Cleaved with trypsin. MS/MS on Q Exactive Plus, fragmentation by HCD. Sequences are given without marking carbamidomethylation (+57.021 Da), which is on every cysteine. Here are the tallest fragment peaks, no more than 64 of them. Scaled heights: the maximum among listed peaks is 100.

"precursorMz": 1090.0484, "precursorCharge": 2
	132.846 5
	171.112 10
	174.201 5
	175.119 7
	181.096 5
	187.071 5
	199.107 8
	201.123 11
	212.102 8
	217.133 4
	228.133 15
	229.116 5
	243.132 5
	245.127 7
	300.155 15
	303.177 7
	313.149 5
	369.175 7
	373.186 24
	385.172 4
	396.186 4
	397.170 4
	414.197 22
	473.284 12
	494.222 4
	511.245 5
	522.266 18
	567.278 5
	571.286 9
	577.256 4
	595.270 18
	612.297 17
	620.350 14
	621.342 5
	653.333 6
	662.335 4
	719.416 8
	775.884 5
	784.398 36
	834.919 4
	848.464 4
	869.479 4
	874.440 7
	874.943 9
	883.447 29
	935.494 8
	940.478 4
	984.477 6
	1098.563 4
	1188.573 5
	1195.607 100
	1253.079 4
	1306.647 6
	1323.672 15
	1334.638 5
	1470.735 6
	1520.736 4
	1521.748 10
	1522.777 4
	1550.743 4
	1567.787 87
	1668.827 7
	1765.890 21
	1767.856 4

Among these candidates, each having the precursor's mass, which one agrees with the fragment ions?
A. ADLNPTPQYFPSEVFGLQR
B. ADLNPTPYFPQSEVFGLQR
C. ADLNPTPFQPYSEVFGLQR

The answer is C.

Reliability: high, 99%
Peak annotations:
int. GL 171.112
y1+ 175.119
int. PT-H2O 181.096
b2+ 187.071
int. PT 199.107
int. DL-CO 201.123
int. NP 212.102
int. PF-CO 217.133
int. LN 228.133
int. DL 229.116
int. PF 245.127
b3+ 300.155
y2+ 303.177
int. NPT 313.149
int. PFQ 373.186
b4-H2O+ 396.186
b4-NH3+ 397.170
b4+ 414.197
y4+ 473.284
b5-NH3+ 494.222
b5+ 511.245
int. PTPFQ 571.286
b6-NH3+ 595.270
b6+ 612.297
y5+ 620.350
y11-H2O++ 653.333
y11++ 662.335
y6+ 719.416
y13-NH3++ 775.884
y13++ 784.398
y14++ 834.919
y7+ 848.464
y15-H2O++ 874.440
y15-NH3++ 874.943
y15++ 883.447
y8+ 935.494
y16++ 940.478
b9+ 984.477
y9+ 1098.563
y10+ 1195.607
y11-NH3+ 1306.647
y11+ 1323.672
y12+ 1470.735
y13+ 1567.787
y14+ 1668.827
y15+ 1765.890